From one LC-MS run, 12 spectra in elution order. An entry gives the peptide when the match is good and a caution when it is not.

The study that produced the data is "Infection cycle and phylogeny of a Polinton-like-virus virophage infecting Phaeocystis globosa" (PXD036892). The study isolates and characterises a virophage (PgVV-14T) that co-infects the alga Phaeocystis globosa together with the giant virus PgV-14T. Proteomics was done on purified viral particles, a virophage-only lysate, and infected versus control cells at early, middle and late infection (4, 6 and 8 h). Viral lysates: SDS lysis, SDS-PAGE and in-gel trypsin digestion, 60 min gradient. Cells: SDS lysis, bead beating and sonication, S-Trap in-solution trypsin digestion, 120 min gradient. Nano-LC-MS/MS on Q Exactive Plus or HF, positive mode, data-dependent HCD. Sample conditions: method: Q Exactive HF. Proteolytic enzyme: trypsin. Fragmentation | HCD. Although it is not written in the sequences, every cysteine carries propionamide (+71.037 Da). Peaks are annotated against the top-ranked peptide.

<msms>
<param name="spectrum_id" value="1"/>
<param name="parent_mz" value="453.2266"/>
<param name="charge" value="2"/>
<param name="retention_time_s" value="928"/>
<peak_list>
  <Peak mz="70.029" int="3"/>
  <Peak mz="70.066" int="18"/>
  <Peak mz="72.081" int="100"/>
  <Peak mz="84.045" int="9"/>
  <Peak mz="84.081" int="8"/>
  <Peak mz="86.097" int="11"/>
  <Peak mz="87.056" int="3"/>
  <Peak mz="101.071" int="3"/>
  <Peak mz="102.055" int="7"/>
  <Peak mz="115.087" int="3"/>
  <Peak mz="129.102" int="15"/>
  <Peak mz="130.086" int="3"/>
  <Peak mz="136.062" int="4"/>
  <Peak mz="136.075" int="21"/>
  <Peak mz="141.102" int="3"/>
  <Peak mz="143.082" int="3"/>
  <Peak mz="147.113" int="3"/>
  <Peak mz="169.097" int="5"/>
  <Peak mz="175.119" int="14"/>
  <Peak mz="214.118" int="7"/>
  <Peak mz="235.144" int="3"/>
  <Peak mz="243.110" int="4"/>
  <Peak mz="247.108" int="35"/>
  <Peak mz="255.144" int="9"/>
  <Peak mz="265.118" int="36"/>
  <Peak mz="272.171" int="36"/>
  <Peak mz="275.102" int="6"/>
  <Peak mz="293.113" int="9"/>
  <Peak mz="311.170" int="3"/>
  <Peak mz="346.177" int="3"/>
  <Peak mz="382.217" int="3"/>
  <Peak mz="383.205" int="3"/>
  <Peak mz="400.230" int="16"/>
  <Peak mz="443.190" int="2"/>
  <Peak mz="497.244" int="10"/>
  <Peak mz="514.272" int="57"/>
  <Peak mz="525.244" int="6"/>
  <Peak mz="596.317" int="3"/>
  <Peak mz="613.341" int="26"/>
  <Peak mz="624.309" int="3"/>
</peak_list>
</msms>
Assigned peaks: 70.07: Imm-P, 72.08: Imm-V, 84.05: Imm-E-H2O, 87.06: Imm-N, 101.07: Imm-Q, 102.06: a1, 136.08: Imm-Y, 175.12: y1, 214.12: VN internal, 243.11: NQ internal, 255.14: y2-NH3, 265.12: a2, 272.17: y2, 275.10: b2-H2O, 293.11: b2, 382.22: y3-H2O, 383.21: y3-NH3, 400.23: y3, 497.24: y4-NH3, 514.27: y4, 596.32: y5-NH3, 613.34: y5
Peptide call: EYVNQPR
Confidence: good, 95%

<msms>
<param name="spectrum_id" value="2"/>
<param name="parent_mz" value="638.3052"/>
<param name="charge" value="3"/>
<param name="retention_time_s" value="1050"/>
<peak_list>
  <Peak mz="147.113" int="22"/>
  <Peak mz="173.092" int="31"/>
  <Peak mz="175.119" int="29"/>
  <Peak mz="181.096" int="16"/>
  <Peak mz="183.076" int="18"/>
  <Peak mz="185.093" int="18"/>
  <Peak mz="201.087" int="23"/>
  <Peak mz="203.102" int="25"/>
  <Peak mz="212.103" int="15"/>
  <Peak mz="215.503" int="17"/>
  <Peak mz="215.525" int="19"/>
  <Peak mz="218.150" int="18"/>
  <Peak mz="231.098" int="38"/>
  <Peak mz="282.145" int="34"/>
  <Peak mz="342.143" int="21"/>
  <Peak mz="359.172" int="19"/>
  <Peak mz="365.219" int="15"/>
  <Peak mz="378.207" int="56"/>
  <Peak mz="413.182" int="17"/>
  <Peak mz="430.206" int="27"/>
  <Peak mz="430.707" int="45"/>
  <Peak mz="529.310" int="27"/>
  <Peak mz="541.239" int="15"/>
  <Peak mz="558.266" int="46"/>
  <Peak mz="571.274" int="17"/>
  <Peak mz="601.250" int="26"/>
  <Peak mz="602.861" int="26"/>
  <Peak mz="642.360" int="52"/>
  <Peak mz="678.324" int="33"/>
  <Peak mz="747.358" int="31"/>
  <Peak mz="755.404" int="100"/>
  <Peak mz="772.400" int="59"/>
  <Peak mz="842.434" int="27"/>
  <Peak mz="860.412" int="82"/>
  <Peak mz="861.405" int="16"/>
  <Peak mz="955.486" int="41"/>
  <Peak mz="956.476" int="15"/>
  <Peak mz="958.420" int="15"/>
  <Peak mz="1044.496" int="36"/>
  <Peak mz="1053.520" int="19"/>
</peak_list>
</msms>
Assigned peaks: none
Peptide call: unassigned

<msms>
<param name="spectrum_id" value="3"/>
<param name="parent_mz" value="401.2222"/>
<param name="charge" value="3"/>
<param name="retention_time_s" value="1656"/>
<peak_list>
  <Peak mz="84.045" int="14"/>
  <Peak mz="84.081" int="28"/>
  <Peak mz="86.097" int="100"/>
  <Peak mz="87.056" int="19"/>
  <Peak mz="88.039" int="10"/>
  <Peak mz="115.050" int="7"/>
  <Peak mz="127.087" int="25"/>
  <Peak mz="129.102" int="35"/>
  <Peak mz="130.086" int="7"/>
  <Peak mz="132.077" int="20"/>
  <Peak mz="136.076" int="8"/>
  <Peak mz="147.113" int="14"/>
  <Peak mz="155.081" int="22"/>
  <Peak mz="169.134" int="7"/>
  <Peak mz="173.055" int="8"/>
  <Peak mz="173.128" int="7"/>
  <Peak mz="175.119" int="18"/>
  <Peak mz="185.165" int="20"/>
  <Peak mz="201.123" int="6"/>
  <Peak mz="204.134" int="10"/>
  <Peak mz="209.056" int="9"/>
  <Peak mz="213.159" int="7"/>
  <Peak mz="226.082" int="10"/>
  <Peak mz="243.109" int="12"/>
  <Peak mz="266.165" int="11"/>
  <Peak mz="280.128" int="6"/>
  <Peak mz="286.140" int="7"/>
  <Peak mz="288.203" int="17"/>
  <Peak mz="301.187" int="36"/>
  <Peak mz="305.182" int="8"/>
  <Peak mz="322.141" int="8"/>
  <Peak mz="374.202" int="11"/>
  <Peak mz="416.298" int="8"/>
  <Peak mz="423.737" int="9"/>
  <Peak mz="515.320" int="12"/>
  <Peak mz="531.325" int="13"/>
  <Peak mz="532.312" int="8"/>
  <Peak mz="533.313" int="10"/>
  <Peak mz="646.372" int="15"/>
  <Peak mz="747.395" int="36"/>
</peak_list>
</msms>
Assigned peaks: 84.05: Imm-E-H2O, 84.08: Imm-K-NH3, 86.10: Imm-L/I, 87.06: Imm-N, 88.04: Imm-D, 129.10: y1-H2O, 130.09: y1-NH3, 147.11: y1, 226.08: b3-NH3, 243.11: b3, 374.20: y6++, 423.74: y7++, 747.40: y6
Peptide call: GANLVLSDREK
Confidence: fair, 75%

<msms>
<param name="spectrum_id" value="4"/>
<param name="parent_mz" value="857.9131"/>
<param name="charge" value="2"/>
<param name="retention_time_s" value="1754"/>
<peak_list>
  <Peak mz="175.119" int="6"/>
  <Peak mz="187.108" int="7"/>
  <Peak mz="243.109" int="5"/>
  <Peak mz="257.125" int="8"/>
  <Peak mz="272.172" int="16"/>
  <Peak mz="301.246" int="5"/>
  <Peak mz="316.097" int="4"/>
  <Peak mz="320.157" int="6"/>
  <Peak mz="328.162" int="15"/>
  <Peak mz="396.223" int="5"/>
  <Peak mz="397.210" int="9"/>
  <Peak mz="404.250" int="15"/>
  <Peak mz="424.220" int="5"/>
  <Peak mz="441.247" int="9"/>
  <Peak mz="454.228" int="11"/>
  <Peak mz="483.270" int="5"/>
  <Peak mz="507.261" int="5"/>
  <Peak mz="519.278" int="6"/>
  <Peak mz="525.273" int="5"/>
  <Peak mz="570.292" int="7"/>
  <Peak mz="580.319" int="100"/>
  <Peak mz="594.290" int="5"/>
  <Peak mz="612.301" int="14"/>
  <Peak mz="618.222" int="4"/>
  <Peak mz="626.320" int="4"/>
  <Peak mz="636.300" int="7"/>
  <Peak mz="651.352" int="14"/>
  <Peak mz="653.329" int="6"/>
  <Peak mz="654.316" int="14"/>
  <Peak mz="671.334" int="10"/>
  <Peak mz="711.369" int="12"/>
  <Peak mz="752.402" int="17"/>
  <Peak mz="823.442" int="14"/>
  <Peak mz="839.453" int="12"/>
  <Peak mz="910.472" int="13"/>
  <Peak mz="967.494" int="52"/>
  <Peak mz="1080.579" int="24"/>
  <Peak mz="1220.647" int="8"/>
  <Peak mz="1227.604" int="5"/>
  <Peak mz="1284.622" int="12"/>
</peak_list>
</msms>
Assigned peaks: none
Peptide call: not identified

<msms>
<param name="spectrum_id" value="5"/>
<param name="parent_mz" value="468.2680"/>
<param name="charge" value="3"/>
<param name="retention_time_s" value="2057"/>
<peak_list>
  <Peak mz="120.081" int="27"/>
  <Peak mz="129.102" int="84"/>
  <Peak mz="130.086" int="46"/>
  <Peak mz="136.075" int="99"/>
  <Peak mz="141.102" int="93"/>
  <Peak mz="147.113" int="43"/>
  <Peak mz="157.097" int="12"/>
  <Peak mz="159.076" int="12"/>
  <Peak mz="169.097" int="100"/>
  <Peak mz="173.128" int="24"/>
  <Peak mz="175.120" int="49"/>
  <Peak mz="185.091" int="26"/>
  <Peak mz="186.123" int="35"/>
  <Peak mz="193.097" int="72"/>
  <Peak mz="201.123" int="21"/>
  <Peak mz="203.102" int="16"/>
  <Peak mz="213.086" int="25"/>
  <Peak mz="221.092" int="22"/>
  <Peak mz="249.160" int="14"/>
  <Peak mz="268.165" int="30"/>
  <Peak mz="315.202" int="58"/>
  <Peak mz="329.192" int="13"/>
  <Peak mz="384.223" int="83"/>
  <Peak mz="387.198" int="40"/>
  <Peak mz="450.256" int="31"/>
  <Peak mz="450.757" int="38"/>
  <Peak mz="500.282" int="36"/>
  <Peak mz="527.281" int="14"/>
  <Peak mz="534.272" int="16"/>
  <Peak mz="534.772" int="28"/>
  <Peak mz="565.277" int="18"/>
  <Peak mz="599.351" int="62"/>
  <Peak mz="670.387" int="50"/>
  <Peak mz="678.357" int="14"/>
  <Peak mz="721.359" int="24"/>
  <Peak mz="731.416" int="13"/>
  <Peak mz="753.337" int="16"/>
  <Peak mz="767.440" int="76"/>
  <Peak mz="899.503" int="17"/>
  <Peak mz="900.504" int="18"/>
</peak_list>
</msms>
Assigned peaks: none
Peptide call: none found

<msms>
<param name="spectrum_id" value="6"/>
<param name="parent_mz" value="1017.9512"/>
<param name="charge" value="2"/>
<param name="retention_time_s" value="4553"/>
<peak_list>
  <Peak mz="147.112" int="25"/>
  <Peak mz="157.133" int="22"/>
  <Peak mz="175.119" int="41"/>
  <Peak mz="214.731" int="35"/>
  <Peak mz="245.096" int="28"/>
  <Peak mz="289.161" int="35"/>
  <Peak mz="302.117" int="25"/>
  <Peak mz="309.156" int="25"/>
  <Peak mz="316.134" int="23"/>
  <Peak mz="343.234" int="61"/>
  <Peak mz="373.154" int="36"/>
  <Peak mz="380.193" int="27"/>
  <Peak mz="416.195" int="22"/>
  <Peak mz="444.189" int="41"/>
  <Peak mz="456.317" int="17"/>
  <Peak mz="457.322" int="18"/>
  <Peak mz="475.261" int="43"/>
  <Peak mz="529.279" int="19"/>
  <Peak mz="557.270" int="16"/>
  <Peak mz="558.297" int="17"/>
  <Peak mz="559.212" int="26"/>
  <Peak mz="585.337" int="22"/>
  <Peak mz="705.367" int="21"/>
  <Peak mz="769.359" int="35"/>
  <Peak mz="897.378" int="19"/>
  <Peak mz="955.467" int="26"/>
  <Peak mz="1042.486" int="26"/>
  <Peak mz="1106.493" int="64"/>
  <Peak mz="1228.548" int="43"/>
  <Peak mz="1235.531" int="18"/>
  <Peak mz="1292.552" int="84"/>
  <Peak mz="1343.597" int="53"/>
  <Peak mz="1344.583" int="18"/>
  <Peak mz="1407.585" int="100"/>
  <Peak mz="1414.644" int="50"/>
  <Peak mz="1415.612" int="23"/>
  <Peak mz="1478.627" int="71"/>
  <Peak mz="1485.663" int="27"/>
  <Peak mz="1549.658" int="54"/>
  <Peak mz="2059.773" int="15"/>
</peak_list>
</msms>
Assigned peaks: 157.13: a2, 175.12: y1, 245.10: PM[Oxidation] internal, 289.16: y2, 302.12: GPM[Oxidation] internal, 316.13: PM[Oxidation]A internal, 373.15: GPM[Oxidation]A internal, 475.26: y4, 529.28: a6, 557.27: b6, 558.30: y5-CH4SO, 705.37: y6-CH4SO, 769.36: y6, 897.38: y16++, 955.47: y8-CH4SO, 1106.49: y9, 1235.53: y10, 1292.55: y11, 1407.59: y12, 1478.63: y13, 1485.66: y14-CH4SO, 1549.66: y14
Peptide call: AIGPM[Oxidation]AADGESSYFM[Oxidation]SVNR
Confidence: firm, 99%

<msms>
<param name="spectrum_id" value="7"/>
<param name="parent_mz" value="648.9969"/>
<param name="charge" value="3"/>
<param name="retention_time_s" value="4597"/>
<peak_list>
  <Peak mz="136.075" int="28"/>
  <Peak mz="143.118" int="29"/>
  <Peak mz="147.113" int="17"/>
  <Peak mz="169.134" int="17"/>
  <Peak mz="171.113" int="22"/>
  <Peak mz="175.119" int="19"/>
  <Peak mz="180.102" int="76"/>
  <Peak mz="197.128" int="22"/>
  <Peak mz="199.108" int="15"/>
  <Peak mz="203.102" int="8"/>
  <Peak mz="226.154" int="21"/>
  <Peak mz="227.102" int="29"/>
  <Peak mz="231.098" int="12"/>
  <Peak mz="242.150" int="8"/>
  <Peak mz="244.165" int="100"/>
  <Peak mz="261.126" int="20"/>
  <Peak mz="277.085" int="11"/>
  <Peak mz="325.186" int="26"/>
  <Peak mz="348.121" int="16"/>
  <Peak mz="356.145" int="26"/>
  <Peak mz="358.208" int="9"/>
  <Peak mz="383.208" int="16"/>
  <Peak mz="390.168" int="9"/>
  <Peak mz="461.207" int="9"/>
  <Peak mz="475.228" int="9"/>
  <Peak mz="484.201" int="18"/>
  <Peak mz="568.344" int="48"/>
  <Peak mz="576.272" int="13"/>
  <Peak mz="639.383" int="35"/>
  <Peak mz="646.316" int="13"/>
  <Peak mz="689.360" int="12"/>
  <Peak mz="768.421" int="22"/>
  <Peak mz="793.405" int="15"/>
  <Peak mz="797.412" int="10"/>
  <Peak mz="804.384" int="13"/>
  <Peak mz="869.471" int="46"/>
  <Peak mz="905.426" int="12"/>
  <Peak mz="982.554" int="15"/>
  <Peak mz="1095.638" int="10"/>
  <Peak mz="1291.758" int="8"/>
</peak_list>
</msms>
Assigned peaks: none
Peptide call: unassigned

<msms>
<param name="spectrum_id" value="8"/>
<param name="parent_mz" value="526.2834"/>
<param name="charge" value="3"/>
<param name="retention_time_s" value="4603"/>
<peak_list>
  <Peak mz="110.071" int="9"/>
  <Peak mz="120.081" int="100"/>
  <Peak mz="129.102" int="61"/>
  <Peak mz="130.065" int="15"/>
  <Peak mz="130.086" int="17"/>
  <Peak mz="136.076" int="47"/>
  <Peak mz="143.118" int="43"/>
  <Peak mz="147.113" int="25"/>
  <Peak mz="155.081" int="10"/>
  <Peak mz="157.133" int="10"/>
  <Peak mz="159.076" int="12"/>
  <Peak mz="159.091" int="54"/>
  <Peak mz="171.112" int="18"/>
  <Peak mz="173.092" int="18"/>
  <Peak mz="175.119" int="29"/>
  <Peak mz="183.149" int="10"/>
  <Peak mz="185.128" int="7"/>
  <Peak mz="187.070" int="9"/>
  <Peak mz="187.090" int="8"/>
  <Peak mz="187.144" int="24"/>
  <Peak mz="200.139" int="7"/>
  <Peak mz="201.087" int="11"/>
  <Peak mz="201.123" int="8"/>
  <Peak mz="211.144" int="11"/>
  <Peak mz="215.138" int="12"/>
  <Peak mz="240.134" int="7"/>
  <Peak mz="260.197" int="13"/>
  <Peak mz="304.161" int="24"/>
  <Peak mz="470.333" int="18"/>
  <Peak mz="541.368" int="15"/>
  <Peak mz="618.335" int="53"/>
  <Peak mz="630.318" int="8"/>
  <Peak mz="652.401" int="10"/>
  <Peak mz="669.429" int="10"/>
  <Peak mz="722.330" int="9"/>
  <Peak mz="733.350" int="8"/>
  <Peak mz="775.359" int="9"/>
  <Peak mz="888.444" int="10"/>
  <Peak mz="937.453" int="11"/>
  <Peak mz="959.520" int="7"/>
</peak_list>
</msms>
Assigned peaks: 129.10: y1-H2O, 130.09: y1-NH3, 136.08: Imm-Y, 147.11: y1, 159.09: Imm-W, 187.14: y3++, 200.14: b2, 260.20: y2, 470.33: y4, 541.37: y5, 630.32: y10-NH3++, 652.40: y6-NH3, 669.43: y6, 722.33: b6
Peptide call: AKTEEYWQAPLIK
Confidence: firm, 99%

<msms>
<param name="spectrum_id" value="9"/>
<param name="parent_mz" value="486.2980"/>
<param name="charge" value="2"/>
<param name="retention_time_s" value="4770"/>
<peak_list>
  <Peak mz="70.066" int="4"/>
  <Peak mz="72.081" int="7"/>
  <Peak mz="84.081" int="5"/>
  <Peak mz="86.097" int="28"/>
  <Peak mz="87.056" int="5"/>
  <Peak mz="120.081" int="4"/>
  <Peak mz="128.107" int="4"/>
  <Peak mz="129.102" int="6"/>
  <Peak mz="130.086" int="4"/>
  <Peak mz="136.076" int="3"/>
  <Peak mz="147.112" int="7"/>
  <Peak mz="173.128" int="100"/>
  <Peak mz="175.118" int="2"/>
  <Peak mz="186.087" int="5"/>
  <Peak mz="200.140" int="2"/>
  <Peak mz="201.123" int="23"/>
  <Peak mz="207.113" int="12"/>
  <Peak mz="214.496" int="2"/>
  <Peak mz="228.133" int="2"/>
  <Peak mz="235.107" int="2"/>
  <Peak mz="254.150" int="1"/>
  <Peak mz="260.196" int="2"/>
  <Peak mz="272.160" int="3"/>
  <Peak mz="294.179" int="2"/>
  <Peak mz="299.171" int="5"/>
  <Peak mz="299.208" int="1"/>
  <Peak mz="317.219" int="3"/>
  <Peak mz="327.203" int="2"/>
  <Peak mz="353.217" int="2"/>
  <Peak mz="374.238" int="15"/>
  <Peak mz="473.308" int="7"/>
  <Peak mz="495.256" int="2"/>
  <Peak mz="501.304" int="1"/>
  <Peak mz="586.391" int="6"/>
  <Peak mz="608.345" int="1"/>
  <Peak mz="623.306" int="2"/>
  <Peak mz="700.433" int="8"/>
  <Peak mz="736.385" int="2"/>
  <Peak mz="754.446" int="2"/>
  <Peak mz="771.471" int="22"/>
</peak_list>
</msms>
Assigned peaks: 70.07: Imm-P, 84.08: Imm-K-NH3, 86.10: Imm-L/I, 129.10: y1-H2O, 130.09: y1-NH3, 147.11: y1, 173.13: a2, 186.09: GQ internal, 201.12: b2, 299.17: IGQ internal, 327.20: y3-H2O, 473.31: y4, 586.39: y5, 754.45: y7-NH3, 771.47: y7
Peptide call: SIGQLKTPK
Confidence: fair, 70%

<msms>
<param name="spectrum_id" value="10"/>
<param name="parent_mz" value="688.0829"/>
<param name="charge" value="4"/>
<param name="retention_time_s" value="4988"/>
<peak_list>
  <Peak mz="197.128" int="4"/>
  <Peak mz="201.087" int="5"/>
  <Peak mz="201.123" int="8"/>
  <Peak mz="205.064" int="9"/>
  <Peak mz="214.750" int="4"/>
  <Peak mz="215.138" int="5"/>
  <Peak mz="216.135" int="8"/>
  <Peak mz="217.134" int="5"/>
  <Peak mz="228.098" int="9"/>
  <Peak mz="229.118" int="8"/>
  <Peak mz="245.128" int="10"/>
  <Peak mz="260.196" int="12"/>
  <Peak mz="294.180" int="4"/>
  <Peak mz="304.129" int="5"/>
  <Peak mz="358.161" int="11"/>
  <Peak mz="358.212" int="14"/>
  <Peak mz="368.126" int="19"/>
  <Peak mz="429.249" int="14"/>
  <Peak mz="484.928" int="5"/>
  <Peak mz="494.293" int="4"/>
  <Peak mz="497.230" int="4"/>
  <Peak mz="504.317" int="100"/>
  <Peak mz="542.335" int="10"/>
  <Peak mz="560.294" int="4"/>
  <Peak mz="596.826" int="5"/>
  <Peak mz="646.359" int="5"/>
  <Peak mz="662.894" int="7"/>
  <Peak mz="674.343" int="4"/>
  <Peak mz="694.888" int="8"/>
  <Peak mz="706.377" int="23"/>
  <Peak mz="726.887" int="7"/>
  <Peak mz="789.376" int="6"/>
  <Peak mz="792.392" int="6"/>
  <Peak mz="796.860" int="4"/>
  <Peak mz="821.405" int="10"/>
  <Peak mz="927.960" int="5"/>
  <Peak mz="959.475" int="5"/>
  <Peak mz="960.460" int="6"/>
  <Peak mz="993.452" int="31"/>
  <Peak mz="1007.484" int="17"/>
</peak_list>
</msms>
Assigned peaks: none
Peptide call: no peptide assigned

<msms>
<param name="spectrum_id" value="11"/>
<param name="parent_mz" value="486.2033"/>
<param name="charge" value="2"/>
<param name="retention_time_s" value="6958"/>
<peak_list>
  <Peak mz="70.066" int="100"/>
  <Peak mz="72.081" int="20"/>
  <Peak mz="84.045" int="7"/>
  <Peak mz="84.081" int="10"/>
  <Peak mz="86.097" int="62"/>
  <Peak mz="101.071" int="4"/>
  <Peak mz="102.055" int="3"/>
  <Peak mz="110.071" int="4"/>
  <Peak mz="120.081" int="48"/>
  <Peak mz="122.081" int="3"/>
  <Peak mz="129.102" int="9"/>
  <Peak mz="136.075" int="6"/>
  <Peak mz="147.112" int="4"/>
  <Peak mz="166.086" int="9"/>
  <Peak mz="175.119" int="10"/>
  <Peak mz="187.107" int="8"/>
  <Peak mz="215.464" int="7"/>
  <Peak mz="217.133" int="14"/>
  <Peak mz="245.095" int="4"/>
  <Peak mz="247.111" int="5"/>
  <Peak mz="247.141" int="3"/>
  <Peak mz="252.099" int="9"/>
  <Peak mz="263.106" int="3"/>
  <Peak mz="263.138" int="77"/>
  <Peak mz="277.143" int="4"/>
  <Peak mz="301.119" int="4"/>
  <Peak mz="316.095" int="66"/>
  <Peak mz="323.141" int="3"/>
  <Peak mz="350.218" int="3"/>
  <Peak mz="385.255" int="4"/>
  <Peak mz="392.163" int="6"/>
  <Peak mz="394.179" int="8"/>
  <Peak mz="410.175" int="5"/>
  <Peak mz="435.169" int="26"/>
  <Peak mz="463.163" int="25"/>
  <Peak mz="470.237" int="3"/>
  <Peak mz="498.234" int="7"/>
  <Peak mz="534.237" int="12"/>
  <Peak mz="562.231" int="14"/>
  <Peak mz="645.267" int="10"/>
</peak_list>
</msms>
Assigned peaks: none
Peptide call: unidentified

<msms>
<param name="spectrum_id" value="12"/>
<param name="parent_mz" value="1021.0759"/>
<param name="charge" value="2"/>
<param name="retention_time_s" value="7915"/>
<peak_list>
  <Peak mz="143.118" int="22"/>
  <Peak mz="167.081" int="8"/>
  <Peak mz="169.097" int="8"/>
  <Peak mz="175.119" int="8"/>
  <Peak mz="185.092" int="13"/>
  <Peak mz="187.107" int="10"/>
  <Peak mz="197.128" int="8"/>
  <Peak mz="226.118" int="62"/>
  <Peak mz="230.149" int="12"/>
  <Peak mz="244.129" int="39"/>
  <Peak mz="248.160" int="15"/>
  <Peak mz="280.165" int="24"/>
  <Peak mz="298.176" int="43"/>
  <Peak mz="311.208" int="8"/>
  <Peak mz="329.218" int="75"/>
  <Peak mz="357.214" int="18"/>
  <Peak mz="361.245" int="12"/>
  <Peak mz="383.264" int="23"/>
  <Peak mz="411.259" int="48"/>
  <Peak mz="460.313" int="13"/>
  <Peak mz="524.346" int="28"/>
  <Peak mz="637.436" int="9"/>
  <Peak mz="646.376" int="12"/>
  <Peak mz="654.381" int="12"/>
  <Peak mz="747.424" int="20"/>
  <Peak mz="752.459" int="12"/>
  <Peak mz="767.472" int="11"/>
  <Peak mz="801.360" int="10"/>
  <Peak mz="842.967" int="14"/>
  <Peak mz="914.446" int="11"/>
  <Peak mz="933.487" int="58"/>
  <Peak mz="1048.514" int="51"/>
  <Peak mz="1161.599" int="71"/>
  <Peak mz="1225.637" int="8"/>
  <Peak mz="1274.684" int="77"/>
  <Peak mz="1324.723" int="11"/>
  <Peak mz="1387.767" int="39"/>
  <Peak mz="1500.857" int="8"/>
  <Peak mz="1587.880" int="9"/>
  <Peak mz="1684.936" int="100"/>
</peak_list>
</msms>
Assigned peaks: 169.10: b2-H2O, 187.11: b2, 226.12: b3-H2O, 230.15: y2-H2O, 244.13: b3, 248.16: y2, 280.17: IPS-H2O internal, 298.18: IPS internal, 329.22: a4, 357.21: b4, 361.25: y3, 411.26: IPSL internal, 654.38: b7, 842.97: y16++, 1387.77: y13, 1500.86: y14, 1587.88: y15, 1684.94: y16
Peptide call: VSGIPSLVILDGETGELITK
Confidence: fair, 75%
Next best: VSGIPSLIVLDGETGELITK (speculative, 10%)